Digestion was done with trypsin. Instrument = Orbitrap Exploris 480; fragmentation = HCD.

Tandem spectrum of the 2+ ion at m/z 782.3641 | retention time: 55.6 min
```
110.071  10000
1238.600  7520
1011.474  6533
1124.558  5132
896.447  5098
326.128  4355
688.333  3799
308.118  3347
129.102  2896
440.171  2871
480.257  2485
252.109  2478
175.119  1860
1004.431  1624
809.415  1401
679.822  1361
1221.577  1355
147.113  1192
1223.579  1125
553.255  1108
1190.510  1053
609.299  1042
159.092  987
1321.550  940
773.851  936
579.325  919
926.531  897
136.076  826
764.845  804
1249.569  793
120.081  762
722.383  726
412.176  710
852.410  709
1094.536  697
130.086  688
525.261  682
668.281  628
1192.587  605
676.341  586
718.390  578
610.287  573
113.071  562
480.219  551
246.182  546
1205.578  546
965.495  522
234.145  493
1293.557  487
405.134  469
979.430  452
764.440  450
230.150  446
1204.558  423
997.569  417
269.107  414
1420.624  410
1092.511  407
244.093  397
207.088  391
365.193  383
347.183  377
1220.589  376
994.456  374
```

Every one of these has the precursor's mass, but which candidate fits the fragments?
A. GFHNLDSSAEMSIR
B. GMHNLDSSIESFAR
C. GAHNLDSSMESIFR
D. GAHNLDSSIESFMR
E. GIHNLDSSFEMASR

Chosen: B (GMHNLDSSIESFAR).

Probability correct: 0.99
Assignments:
y1: 175.119
y4: 480.257
y5: 609.299
y6: 722.383
y7: 809.415
y8: 896.447
y9: 1011.474
y10: 1124.558
y11: 1238.600
y12^2: 688.333
b3: 326.128
b4: 440.171
b5: 553.255
b6: 668.281
y9-NH3: 994.456
y11-H2O: 1220.589
y11-NH3: 1221.577
y12-NH3^2: 679.822
b3-H2O: 308.118
a4: 412.176
a5: 525.261
prec-NH3^2: 773.851
HN internal: 252.109
MH internal: 269.107
HNL internal: 365.193
HNLD internal: 480.219
imm. H: 110.071
imm. F: 120.081